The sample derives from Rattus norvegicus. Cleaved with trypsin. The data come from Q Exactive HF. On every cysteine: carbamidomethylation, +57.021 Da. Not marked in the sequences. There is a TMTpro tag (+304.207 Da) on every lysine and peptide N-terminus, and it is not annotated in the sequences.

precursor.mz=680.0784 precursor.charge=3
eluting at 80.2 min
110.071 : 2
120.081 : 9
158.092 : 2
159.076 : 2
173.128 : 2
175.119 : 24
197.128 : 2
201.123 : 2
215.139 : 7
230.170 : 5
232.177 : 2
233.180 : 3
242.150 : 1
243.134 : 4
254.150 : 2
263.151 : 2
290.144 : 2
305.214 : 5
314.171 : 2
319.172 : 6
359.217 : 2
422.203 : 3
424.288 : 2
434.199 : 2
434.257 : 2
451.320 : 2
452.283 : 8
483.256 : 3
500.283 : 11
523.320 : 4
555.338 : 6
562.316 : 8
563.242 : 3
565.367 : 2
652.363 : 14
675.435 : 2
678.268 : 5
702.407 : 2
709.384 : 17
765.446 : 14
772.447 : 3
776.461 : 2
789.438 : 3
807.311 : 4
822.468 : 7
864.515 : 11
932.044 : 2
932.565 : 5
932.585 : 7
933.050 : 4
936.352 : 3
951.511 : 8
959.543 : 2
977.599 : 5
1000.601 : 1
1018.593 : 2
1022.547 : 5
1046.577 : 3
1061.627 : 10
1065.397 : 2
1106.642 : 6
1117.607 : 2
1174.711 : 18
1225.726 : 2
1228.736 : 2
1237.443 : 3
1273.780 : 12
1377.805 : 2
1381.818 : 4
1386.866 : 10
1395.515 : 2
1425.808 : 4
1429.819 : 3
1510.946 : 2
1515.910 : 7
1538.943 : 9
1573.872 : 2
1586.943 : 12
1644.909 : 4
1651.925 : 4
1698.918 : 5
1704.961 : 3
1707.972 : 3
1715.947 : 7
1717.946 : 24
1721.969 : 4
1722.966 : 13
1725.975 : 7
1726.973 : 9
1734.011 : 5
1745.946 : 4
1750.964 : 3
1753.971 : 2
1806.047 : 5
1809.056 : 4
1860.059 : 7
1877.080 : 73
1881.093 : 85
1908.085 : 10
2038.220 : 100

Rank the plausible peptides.
FAELVLEKPLDR, firm

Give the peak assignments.
2038.220 precursor
175.119 y1
1174.711 y7
652.363 b3
765.446 b4
1586.943 y11
1273.780 y8
500.283 y4
864.515 b5
1386.866 y9
1061.627 y6
1538.943 b8
120.081 F immonium
452.283 b1
1515.910 y10
932.585 y5
1106.642 b7
977.599 b6
932.565 b11(2+)
305.214 whole tag
523.320 b2
483.256 y4-17
1510.946 a8
675.435 internal LEK
158.092 y1-17
424.288 a1
290.144 y2
314.171 internal AEL
Likely co-fragmented peptide: EQFLEAVTVSAGDEEEDEDGSR, 4+, precursor 679.82. Ions: y3 319.172, y4 434.199, b2 562.316, y5 563.242, y6 678.268, b3 709.384, y7 807.311, b4 822.468, y8 936.352, b5 951.511, b6 1022.547, y9 1065.397, y11 1237.443, y13 1395.515